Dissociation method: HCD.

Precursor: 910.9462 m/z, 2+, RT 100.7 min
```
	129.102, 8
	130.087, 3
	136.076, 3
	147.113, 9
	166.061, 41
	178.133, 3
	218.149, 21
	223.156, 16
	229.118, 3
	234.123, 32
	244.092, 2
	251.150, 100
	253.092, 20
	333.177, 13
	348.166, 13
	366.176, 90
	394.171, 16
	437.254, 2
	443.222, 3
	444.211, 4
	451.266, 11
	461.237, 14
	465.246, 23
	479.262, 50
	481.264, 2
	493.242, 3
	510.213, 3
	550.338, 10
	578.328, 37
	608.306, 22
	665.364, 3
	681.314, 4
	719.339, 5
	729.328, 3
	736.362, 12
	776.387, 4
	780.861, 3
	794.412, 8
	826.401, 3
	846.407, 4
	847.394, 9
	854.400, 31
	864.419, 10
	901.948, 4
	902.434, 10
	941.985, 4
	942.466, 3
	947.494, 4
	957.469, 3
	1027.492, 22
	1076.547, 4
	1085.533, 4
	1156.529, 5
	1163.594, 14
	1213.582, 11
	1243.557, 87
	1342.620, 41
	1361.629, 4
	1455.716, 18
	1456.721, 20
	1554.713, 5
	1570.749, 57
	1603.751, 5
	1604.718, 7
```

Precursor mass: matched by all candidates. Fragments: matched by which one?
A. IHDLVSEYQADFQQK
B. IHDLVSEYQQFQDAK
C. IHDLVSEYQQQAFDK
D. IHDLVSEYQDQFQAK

IHDLVSEYQQFQDAK, option B. b and y ions matched to peaks: 18 for A, 24 for B, 20 for C and 20 for D.

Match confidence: 99%
Fragment annotation:
129.102: y1-H2O
130.087: y1-NH3
136.076: imm(Y)
147.113: y1
218.149: y2
223.156: a2
229.118: DL internal
244.092: QD internal
251.150: b2
253.092: HD internal
333.177: y3
348.166: b3-H2O
366.176: b3
443.222: y4-H2O
444.211: y4-NH3
451.266: a4
461.237: y4
465.246: HDLV internal
479.262: b4
550.338: a5
578.328: b5
608.306: y5
665.364: b6
719.339: y6-NH3
736.362: y6
776.387: b7-H2O
794.412: b7
846.407: y7-H2O
847.394: y7-NH3
854.400: y14++
864.419: y7
901.948: precursor-H2O++
902.434: precursor-NH3++
957.469: b8
1027.492: y8
1085.533: b9
1156.529: y9
1213.582: b10
1243.557: y10
1342.620: y11
1455.716: y12
1456.721: y12 13C
1570.749: y13
1603.751: b13